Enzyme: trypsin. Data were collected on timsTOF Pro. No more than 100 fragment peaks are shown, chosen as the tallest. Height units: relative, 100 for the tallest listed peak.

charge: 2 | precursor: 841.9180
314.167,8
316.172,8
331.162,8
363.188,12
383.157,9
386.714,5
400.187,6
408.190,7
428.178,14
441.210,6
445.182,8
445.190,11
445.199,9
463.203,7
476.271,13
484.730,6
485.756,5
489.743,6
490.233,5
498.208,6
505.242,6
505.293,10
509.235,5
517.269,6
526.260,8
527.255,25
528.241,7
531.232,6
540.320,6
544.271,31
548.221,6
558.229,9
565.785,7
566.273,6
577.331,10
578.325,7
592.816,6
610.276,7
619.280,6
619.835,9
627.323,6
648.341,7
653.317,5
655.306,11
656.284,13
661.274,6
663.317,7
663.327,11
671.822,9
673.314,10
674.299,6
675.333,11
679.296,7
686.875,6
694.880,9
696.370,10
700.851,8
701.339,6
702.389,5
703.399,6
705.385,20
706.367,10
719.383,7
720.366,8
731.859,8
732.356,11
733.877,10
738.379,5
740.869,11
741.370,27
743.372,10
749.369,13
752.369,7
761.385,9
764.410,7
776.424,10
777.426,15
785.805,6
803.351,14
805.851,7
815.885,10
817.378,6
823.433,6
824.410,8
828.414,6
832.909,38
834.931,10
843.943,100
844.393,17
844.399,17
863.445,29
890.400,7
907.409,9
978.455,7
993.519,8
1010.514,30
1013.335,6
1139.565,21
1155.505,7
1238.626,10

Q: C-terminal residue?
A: The residue is lysine (K).

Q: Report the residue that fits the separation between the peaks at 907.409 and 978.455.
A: The step is 71.046; alanine (A) has residue mass 71.037 and matches it.

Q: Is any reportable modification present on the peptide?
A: The answer is no.

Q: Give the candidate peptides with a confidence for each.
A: TTAGNVEFSAGATLTDK [confident]

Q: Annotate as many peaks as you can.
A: 832.909 precursor-H2O^2 | 544.271 b6 | 1010.514 y10 | 863.445 y9 | 527.255 b6-NH3 | 1139.565 y11 | 705.385 y7 | 803.351 b8-NH3 | 428.178 b5-NH3 | 476.271 y4 | 656.284 b7-NH3 | 363.188 y3 | 655.306 b7-H2O | 732.356 y15-NH3^2 | 740.869 y15^2 | 776.424 y8 | 673.314 b7 | 1238.626 y12 | 445.199 b5 | 907.409 b9 | 331.162 b4 | 731.859 y15-H2O^2 | 526.260 b6-H2O | 978.455 b10 | 890.400 b9-NH3 | 490.233 int. NVEF

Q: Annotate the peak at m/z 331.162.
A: That peak, m/z 331.162, is b4: the first 4 residues (TTAG), charge 1+.

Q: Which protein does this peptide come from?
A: Fimbrillin family protein (DWW04_22410, A0A412YSJ2), residues 202 to 218 (not unique: other genes encoding it, 2).

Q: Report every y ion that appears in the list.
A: y3, y4, y7, y8, y9, y10, y11, y12 and y15.